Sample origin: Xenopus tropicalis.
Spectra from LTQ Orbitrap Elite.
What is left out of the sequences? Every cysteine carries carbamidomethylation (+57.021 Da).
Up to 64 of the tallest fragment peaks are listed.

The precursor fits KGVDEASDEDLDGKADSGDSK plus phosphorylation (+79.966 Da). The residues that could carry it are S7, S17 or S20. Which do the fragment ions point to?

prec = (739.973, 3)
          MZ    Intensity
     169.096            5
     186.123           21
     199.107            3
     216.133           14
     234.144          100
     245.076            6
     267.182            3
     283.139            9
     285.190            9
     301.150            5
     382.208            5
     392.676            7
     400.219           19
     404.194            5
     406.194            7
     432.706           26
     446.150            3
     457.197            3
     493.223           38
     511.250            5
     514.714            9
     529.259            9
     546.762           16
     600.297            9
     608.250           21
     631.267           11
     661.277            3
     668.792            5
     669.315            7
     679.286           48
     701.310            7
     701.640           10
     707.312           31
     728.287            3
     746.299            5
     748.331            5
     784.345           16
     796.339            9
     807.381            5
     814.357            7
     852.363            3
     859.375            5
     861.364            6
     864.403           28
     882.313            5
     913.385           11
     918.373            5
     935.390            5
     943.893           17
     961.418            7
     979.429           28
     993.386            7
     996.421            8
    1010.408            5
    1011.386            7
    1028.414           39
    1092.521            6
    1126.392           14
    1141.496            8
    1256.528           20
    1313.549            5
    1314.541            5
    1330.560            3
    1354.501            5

site: S7 | peptide: KGVDEAS(+79.97)DEDLDGKADSGDSK. y5 at 493.223, y7 at 679.286 and y10 at 979.429 can be explained by S7 but not by S17. Ion evidence (y2 at 234.144, y5 at 493.223 and y7 at 679.286) fits S7, not S20.

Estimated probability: 0.99
Ions assigned: 234.144 y2; 406.194 y4; 493.223 y5; 608.250 y6; 679.286 y7; 807.381 y8; 404.194 y8++; 864.403 y9; 432.706 y9++; 979.429 y10; 1092.521 y11; 546.762 y11++; 668.792 y13++; 186.123 b2; 285.190 b3; 400.219 b4; 529.259 b5; 600.297 b6; 882.313 b8; 1126.392 b10; 1354.501 b12; 216.133 y2-H2O; 661.277 y7-H2O; 961.418 y10-H2O; 796.339 y16-H3PO4++; 918.373 y18-H3PO4++; 996.421 y20-H3PO4++; 169.096 b2-NH3; 267.182 b3-H2O; 382.208 b4-H2O; 511.250 b5-H2O; 669.315 b7-H3PO4; 784.345 b8-H3PO4; 392.676 b8-H3PO4++; 913.385 b9-H3PO4; 457.197 b9-H3PO4++; 1028.414 b10-H3PO4; 514.714 b10-H3PO4++; 1141.496 b11-H3PO4; 1256.528 b12-H3PO4; 1313.549 b13-H3PO4; 814.357 b16-H3PO4++; 943.893 b19-H3PO4++; 707.312 precursor-H3PO4+++; 245.076 int. DE; 301.150 int. DGK; 1314.541 b13-H3PO4 13C